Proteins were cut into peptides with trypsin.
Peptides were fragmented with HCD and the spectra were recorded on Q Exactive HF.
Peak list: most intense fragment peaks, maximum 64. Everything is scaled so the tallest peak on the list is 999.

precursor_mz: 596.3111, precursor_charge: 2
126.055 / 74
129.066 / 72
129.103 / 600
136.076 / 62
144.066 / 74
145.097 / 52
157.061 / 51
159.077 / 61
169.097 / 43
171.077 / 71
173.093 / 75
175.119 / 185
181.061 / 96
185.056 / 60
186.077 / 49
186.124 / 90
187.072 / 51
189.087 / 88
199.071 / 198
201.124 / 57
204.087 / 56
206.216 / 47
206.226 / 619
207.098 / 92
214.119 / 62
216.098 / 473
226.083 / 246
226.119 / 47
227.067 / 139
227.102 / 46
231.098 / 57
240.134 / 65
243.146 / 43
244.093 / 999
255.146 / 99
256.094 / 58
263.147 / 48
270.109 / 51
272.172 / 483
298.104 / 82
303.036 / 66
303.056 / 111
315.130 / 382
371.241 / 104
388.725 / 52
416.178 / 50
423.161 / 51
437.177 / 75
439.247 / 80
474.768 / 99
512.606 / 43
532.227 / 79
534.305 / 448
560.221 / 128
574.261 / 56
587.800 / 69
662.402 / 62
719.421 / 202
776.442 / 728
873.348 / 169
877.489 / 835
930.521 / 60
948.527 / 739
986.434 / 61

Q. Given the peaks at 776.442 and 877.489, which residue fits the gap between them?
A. The residue matching the gap of 101.047 is threonine (T), residue mass 101.048.

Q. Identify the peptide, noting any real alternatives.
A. NEATGGKYVPR
Certainty: 0.99

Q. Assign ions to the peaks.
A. 175.12 y_1, 272.17 y_2, 371.24 y_3, 534.31 y_4, 662.40 y_5, 719.42 y_6, 776.44 y_7, 388.73 y_7^2, 877.49 y_8, 439.25 y_8^2, 948.53 y_9, 474.77 y_9^2, 244.09 b_2, 315.13 b_3, 416.18 b_4, 255.15 y_2-NH3, 930.52 y_9-H2O, 226.08 b_2-H2O, 227.07 b_2-NH3, 298.10 b_3-NH3, 216.10 a_2, 587.80 prec-NH3^2, 145.10 AT-CO internal, 159.08 TG internal, 173.09 AT internal, 186.12 GK internal, 243.15 GGK internal, 136.08 imm. Y

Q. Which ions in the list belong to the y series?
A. y1, y2, y3, y4, y5, y6, y7, y8 and y9.

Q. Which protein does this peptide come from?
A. Tubulin beta-4B chain (TUBB4B, P68371), residues 52 to 62; number of other genes with the same peptide: 1.

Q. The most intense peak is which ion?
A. Identity of m/z 244.093: b_2 - the first 2 residues (NE), charge 1+.